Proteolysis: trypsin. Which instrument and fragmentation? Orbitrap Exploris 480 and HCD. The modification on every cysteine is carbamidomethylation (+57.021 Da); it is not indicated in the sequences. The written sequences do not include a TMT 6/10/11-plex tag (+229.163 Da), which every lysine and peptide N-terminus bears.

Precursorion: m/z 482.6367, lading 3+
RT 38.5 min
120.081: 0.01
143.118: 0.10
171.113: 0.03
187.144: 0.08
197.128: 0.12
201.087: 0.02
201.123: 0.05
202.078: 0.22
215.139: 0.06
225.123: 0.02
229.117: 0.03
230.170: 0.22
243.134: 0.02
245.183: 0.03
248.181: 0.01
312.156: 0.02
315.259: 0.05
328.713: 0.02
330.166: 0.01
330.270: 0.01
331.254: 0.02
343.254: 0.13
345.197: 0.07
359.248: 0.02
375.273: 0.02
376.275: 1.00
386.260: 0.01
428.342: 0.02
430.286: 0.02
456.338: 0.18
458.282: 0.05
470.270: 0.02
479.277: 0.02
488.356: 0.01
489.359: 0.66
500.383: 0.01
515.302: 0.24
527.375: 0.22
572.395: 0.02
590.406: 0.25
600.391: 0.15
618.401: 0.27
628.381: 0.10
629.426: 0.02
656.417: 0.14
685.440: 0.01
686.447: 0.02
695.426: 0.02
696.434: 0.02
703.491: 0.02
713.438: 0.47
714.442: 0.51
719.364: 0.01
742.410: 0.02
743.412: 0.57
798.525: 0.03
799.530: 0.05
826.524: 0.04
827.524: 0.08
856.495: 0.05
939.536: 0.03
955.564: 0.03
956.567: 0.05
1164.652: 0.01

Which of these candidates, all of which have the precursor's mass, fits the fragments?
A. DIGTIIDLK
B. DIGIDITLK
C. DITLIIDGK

B fits best. How many b and y ions does each candidate match? 6 for A, 11 for B and 3 for C.

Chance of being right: 99%
Fragment assignments:
y1 376.275
y2 489.359
b5 743.412
y3 590.406
b3 515.302
intact tag 230.170
a4 600.391
internal IT-H2O 197.128
b4 628.381
internal IG-CO 143.118
internal IT-CO 187.144
b1 345.197
internal IT 215.139
b2 458.282
b6 856.495
internal ID-CO 201.123
b7-H2O 939.536
internal IG 171.113
y2++ 245.183
internal ID 229.117
y4 703.491
a2 430.286
y1-NH3 359.248
internal DIT-H2O 312.156
y3-H2O 572.395
internal DIT 330.166